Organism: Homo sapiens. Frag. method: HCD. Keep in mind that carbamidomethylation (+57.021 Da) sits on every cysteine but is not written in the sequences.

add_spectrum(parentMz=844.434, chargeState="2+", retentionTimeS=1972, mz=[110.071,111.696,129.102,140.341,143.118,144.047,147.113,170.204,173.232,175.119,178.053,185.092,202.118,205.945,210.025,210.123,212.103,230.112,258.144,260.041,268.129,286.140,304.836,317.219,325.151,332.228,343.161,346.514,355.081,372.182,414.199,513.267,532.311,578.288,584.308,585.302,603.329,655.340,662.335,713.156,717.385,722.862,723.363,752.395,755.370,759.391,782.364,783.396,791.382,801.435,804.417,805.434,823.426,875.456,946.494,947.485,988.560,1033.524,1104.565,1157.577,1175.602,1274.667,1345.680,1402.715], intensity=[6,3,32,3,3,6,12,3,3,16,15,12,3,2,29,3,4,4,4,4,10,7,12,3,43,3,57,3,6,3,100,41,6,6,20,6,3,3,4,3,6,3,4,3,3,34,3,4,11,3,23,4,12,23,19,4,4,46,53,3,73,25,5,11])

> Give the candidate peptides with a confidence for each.
[+42.0106]-AATGAVAASAASGQAEGKK
Certainty: 0.99
Lower-ranked matches: none close

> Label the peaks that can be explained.
147.11 (y1), 332.23 (y3), 532.31 (y5), 717.39 (y7), 804.42 (y8), 875.46 (y9), 946.49 (y10), 1033.52 (y11), 1104.57 (y12), 1175.60 (y13), 1274.67 (y14), 1402.72 (y16), 752.40 (y17²⁺), 185.09 (b2), 286.14 (b3), 343.16 (b4), 414.20 (b5), 513.27 (b6), 584.31 (b7), 655.34 (b8), 129.10 (y1-H2O), 1157.58 (y13-H2O), 268.13 (b3-H2O), 325.15 (b4-H2O), 258.14 (a3), 212.10 (int ATG-H2O), 230.11 (int ATG)

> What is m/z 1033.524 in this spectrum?
Identity of m/z 1033.524: y11 - the last 11 residues (SAASGQAEGKK), charge 1+.

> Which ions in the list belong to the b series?
b2, b3, b4, b5, b6, b7 and b8.

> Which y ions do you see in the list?
y1, y3, y5, y7, y8, y9, y10, y11, y12, y13, y14, y16 and y17.

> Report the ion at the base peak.
m/z: 414.199 | Ion: b5 | Description: the first 5 residues (AATGA), charge 1+